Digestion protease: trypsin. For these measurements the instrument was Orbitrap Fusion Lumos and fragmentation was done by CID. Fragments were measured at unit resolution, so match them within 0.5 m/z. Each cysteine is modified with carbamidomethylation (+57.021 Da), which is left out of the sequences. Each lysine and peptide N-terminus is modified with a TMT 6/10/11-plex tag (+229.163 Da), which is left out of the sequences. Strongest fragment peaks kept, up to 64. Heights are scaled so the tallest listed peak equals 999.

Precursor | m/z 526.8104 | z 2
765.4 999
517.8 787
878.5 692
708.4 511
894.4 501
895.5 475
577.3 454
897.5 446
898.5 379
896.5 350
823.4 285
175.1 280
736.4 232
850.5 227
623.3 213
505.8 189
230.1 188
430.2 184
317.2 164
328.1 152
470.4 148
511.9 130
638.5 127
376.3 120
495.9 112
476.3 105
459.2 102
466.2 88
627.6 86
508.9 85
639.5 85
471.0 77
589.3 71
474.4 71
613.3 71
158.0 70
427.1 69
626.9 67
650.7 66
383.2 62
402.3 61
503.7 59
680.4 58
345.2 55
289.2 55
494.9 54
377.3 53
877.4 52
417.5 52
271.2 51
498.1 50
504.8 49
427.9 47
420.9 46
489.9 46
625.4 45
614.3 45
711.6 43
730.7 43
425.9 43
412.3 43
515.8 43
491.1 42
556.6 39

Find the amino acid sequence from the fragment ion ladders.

The neutral mass of the precursor (m/z 526.8104, 2+) is 1051.606 Da.

y ladder (C-terminus first), start = water + proton (19.018):
y1 175.1: +156.1 = R
y3 345.2: +170.1 = possibly A + V, or G + L/I (order not shown)
y4 476.3: +131.1 = M
y5 623.3: +147.0 = F
y6 736.4: +113.1 = L/I
Remainder from the last y ion to MH+: 316.2 = S with the terminal +229.16

Stepping through the b ions from the N-terminus, beginning from a proton (1.007):
b1 317.2: +316.2 = S with the terminal +229.16
b2 430.2: +113.0 = L/I
b3 577.3: +147.1 = F
b4 708.4: +131.1 = M
b5 765.4: +57.0 = G
b6 878.5: +113.1 = L/I
End of the b ladder to MH+ - H2O: 156.1 = R

Match = SIFMGLR, mass (calc.) = 1051.605 Da. Note that the steps do not separate L from I.

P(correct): 0.99
Identified fragments: 765.4 b5, 517.8 prec-H2O 2+, 878.5 b6, 708.4 b4, 577.3 b3, 175.1 y1, 736.4 y6, 850.5 a6, 623.3 y5, 430.2 b2, 317.2 b1, 328.1 y3-NH3, 476.3 y4, 459.2 y4-NH3, 158.0 y1-NH3, 402.3 a2, 680.4 a4, 345.2 y3, 289.2 a1, 271.2 y2-NH3, 412.3 b2-H2O